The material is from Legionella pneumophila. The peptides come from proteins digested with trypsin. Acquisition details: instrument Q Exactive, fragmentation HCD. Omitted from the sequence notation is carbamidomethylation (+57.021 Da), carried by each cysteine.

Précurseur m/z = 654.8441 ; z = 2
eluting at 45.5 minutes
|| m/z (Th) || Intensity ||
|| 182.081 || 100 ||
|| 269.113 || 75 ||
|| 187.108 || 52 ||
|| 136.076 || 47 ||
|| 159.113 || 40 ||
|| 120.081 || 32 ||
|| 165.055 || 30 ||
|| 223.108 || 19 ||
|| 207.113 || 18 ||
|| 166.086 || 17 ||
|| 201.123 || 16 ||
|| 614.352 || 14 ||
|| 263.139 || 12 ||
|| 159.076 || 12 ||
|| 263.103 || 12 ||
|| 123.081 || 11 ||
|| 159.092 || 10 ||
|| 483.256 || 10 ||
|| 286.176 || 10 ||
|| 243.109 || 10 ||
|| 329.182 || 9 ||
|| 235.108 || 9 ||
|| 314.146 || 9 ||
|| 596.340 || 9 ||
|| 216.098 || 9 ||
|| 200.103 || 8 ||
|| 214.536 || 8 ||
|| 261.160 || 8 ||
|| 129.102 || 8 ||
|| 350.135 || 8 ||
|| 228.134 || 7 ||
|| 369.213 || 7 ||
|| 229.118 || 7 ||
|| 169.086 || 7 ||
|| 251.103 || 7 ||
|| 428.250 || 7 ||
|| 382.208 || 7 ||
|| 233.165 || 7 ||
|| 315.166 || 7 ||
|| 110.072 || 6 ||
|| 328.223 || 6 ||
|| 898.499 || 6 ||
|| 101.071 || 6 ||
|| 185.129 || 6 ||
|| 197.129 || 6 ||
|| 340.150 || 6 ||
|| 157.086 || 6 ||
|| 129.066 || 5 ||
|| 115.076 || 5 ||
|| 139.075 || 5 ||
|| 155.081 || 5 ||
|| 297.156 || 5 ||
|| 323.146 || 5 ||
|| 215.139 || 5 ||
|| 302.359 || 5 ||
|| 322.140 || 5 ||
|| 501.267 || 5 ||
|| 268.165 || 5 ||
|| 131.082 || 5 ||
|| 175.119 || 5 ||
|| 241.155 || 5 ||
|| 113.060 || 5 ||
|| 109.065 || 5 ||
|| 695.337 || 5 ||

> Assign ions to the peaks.
y1 +Y at 182.081, y2 +S at 269.113, y3 +A at 340.150, y7 at 695.337, b2 +SV at 187.108, b3 +V at 286.176, b5 +TN at 501.267, b6 +I at 614.352, b9 +LNG at 898.499, y2-18 at 251.103, y3-18 at 322.140, b3-18 at 268.165, b4-18 at 369.213, b5-18 at 483.256, b6-18 at 596.340, a2 at 159.113, int. GA-28 at 101.071, int. GA at 129.066, int. AS-28 at 131.082, int. AS at 159.076, int. GAA at 200.103, int. VT at 201.123, int. TN at 216.098, int. NI at 228.134, int. NGA at 243.109, int. VTN-18 at 297.156, int. NGAA at 314.146, int. VTN at 315.166, int. TNI at 329.182, int. VTNI at 428.250, imm Y at 136.076

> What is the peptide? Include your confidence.
SVVTNILNGAASY [very high]

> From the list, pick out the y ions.
y1, y2, y3 and y7.

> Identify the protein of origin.
Ribosome-binding factor A (rbfA, Q5ZRV5), residues 62 to 74.

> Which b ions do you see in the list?
b2, b3, b5, b6 and b9.

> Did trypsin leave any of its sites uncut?
No, none.